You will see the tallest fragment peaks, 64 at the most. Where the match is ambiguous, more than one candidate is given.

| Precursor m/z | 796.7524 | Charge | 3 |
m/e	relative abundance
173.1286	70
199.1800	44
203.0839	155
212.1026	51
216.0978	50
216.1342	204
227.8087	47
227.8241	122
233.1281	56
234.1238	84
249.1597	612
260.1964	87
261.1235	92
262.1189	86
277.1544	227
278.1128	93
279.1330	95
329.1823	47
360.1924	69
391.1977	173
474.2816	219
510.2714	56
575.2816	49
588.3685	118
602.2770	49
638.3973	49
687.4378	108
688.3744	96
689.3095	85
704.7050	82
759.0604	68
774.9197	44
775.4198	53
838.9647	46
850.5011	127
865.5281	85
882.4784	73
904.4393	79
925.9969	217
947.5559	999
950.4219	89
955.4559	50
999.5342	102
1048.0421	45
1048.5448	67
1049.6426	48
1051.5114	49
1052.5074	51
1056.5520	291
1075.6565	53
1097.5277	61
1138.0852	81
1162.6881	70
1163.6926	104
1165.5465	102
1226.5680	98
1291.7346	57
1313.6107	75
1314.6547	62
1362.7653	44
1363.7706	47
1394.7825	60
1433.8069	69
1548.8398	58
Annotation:
- 947.5559: y8
- 249.1597: a2
- 1056.5520: y19(2+)
- 277.1544: b2
- 474.2816: y8(2+)
- 925.9969: y17(2+)
- 216.1342: int SK
- 391.1977: b3
- 850.5011: y7
- 588.3685: y5
- 687.4378: y6
- 999.5342: y18(2+)
- 1226.5680: b11
- 278.1128: int YN
- 261.1235: int PY
- 260.1964: y2
- 262.1189: int NF
- 234.1238: int NF-CO
- 704.7050: y19(3+)
- 1138.0852: y20(2+)
- 1313.6107: b12
- 882.4784: y16(2+)
- 1162.6881: y10
- 1433.8069: y13
- 360.1924: int PYV
- 759.0604: y20(3+)
- 1048.5448: y19-NH3(2+) 13C
- 1097.5277: b10
- 1548.8398: y14
- 1291.7346: y11
- 233.1281: int PY-CO
- 1075.6565: y9
- 775.4198: y14(2+) 13C
- 216.0978: int SQ
- 955.4559: b8
- 575.2816: int PYVSQ
- 1363.7706: y12 13C
- 329.1823: int SQL
- 838.9647: y15(2+)
- 1048.0421: y19-NH3(2+)
- 774.9197: y14(2+)
- 1362.7653: y12
Potential peptides:
* IYNFSSKDAAESKPYVSQLLK (confidence 99%)
Modified residues: none
Chemical formula: C109H170N26O34
Calculated monoisotopic mass: 2387.2373 Da
Mass error: -0.8 ppm
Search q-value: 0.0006

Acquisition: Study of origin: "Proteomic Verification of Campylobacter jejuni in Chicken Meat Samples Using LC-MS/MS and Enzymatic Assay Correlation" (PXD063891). Sample details: material: bacterial colonies isolated from retail chicken meat; medium: selective agar, microaerobic, 37 °C; extract: whole-cell lysate, in-gel trypsin digest. Enzymatic digestion was performed using trypsin. Mass spectrometer used: Orbitrap Exploris 240.